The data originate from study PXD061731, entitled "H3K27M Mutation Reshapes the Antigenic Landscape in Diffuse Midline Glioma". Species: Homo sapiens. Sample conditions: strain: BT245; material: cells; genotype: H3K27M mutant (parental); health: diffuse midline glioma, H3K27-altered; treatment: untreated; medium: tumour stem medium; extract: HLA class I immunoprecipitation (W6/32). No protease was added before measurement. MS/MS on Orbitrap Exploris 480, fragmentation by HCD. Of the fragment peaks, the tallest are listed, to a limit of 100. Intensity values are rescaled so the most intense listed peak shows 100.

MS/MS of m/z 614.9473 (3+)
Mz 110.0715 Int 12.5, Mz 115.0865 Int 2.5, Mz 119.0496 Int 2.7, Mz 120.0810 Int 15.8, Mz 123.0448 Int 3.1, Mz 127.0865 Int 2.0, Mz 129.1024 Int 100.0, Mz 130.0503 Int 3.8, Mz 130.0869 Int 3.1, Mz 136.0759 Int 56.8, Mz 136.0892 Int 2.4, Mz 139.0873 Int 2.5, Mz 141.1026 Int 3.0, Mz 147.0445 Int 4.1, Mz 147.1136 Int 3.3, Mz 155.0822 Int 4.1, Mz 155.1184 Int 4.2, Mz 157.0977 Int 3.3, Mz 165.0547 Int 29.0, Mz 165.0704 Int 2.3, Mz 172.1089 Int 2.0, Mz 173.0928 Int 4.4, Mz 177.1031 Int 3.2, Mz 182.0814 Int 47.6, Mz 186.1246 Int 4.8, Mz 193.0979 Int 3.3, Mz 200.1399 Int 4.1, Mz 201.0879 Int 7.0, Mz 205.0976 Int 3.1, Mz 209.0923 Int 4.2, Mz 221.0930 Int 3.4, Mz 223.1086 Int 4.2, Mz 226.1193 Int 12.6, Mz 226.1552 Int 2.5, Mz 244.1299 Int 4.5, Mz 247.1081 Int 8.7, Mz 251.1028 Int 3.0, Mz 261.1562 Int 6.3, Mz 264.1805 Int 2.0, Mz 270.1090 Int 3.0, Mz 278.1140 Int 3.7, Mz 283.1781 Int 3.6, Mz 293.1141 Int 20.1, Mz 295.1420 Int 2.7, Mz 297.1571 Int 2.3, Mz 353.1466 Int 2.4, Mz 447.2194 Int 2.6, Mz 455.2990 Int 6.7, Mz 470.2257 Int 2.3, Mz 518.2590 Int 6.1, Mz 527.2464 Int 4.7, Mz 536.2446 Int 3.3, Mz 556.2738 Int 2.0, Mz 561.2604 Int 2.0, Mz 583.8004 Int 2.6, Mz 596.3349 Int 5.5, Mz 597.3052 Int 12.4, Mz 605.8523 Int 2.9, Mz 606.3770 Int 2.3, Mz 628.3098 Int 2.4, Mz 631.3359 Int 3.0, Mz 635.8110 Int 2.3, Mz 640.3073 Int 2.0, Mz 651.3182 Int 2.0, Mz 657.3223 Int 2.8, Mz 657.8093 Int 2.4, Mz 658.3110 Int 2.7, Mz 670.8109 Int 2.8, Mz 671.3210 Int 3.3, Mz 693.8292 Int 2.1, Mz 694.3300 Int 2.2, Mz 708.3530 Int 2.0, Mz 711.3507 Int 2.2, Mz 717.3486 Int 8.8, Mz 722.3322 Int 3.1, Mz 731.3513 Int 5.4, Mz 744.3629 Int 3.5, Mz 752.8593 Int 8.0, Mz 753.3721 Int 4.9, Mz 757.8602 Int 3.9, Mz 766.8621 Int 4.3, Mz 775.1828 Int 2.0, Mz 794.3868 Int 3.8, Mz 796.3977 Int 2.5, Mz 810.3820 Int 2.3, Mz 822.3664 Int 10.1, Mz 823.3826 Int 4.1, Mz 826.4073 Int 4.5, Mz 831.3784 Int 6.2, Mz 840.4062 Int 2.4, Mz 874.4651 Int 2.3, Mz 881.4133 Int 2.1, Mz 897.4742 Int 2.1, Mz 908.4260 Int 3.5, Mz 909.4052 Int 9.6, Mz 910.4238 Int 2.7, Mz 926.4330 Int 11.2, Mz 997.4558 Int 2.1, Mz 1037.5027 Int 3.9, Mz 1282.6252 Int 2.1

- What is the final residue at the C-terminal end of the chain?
  Residue: tyrosine (Y).

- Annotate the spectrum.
  182.0814 (y1 +Y); 251.1028 (b2 +YS); 536.2446 (b4 +ER); 822.3664 (b7 +TGQ); 909.4052 (b8 +S); 1037.5027 (b9 +K); 657.8093 (b12 2+ +GYG); 731.3513 (b13 2+ +F); 766.8621 (b14 2+ +A); 831.3784 (b15 2+ +E); 293.1141 (y2-H2O); 722.3322 (b13-H2O 2+); 757.8602 (b14-H2O 2+); 223.1086 (a2); 881.4133 (a8); 278.1140 (int(GYG)); 120.0810 (imm. F); 136.0759 (imm. Y); 658.3110 (b12 2+ iso1)

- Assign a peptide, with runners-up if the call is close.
  YSERTGQSKGYGFAEY
Confidence: very high

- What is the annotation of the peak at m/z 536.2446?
  The ion b4 gives the peak at m/z 536.2446; it corresponds to the first 4 residues (YSER), charge 1+.